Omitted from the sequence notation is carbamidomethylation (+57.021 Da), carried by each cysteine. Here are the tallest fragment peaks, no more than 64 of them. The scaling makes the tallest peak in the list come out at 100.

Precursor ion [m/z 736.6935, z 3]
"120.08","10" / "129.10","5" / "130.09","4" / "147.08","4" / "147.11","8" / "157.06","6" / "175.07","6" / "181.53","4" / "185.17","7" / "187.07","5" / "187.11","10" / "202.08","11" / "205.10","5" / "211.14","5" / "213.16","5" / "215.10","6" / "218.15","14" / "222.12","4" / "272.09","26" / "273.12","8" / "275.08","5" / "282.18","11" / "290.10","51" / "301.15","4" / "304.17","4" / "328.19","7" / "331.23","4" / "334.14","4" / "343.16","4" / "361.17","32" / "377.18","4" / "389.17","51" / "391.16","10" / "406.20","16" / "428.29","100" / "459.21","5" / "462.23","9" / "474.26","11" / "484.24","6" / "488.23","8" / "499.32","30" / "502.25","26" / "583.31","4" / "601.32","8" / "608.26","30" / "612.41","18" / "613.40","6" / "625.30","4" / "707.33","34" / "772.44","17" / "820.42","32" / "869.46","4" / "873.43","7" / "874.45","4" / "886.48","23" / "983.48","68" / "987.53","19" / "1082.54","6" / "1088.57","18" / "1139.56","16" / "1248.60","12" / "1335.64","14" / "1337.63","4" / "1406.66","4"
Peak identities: 147.11 y1 +K, 218.15 y2 +A, 331.23 y3 +L, 428.29 y4 +P, 499.32 y5 +A, 612.41 y6 +L, 772.44 y7 +C, 886.48 y8 +N, 987.53 y9 +T, 1088.57 y10 +T, 1248.60 y11 +C, 1335.64 y12 +S, 1406.66 y13 +A, 175.07 b2 +SS, 290.10 b3 +D, 389.17 b4 +V, 502.25 b5 +I, 601.32 b6 +V, 873.43 b9 +SNA, 129.10 y1-H2O, 130.09 y1-NH3, 157.06 b2-H2O, 272.09 b3-H2O, 484.24 b5-H2O, 583.31 b6-H2O, 147.08 a2, 361.17 a4, 474.26 a5, 185.17 int VI-CO, 187.11 int VS, 202.08 int SN, 211.14 int PL, 213.16 int VI, 215.10 int DV, 273.12 int SNA, 275.08 int NC, 282.18 int LAP, 301.15 int VSN, 328.19 int DVI
Rank 1: SSDVIVSNASCTTNCLAPLAK
Confidence: confident
Elemental formula: C90H154N26O34S2
Calculated mass: 2207.0562 Da
Explained intensity: 67%
Backbone bonds with an ion: 18 of 20
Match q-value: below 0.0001
Source protein: Glyceraldehyde-3-phosphate dehydrogenase (GAPDH1, A0A125YJ40)
Protein positions: 291-311
Species: Toxoplasma gondii
Measured neutral mass: 2207.059 Da

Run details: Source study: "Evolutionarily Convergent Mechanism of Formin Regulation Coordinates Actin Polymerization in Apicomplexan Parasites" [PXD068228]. Species of origin: Toxoplasma gondii ME49. Sample conditions: strain: ME49; extract: in-gel tryptic digest. Protease used: trypsin. Source instrument: Orbitrap Eclipse.